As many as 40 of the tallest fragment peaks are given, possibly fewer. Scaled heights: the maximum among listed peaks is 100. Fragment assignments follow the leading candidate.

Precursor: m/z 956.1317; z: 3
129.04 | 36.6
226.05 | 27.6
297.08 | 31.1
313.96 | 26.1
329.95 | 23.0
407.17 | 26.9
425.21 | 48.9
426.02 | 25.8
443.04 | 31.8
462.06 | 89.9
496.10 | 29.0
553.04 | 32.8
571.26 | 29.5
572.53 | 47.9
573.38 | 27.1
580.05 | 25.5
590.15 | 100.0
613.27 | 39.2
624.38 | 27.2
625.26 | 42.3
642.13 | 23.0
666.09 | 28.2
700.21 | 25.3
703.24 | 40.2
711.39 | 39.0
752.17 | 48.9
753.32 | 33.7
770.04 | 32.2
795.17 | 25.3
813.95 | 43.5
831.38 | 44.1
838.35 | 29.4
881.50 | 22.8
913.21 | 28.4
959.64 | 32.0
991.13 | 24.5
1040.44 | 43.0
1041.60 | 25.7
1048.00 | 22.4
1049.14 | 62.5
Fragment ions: {"462.06": "y4", "590.15": "y5", "703.24": "y6", "831.38": "y7", "959.64": "y8", "1049.14": "y18 2+", "443.04": "b4", "571.26": "b5", "642.13": "b6", "129.04": "y1-H2O", "329.95": "y3-H2O", "226.05": "b2-NH3", "752.17": "b7-H2O", "881.50": "b16-H2O 2+"}
Assignment: QNTVQAQPQAQNQQTNQQQIQNSNK (0.90)
Molecular formula: C114H188N42O45 | Matched intensity: 42% | Bonds covered: 9 of 24 | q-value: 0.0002

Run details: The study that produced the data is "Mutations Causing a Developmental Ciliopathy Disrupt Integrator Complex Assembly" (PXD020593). Species listed for the study: Drosophila melanogaster and Homo sapiens. Experimental condition: strain: S2. Digest: trypsin. The experiment used Orbitrap Fusion as its mass spectrometer. Fragments were measured at unit resolution, so match them within 0.5 m/z.